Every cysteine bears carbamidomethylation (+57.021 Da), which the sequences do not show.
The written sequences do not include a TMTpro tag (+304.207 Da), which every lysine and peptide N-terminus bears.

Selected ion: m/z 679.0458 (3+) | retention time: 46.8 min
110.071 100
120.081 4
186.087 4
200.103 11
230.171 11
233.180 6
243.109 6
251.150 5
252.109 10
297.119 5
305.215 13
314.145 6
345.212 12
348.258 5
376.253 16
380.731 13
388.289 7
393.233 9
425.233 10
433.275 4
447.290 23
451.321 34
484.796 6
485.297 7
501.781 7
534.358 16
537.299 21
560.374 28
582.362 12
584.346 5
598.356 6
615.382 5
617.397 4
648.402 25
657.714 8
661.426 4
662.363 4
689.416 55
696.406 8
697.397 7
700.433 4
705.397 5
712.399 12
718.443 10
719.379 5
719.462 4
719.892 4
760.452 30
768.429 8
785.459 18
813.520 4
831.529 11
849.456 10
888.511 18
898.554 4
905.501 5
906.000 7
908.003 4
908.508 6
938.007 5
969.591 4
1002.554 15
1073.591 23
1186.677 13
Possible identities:
1) AALEAQNALHNM(+15.99)K 0.99
PTMs: oxidation on M12
Molecular formula: C75[13C]14H149N21[15N]4O26S
Calculated monoisotopic mass: 2034.1177 Da
Precursor error: -1.1 ppm
Matched intensity: 69%
Bond coverage: 12 of 12
Protein: CUGBP Elav-like family member 1 (CELF1, Q92879)
Protein positions: 71-83
Organism: Homo sapiens
Precursor neutral mass: 2034.116 Da
Order not shown by the fragments: none
Ion assignments: 451.321: y1 | 598.356: y2 | 712.399: y3 | 849.456: y4 | 425.233: y4(2+) | 376.253: b1 | 447.290: b2 | 560.374: b3 | 689.416: b4 | 760.452: b5 | 888.511: b6 | 1002.554: b7 | 1073.591: b8 | 1186.677: b9 | 534.358: y2-CH4SO | 648.402: y3-CH4SO | 785.459: y4-CH4SO | 393.233: y4-CH4SO(2+) | 348.258: a1 | 657.714: prec-CH4SO(3+) | 186.087: internal NA | 200.103: internal AQ | 243.109: internal QN | 251.150: internal LH | 252.109: internal HN | 314.145: internal AQN | 110.071: immonium H | 305.215: whole tag

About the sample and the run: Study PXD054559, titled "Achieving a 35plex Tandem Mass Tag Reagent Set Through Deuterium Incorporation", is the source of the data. The specimen is from Homo sapiens. Sample conditions: material: cells. Enzymatic digestion was performed using trypsin. Fragmentation by HCD.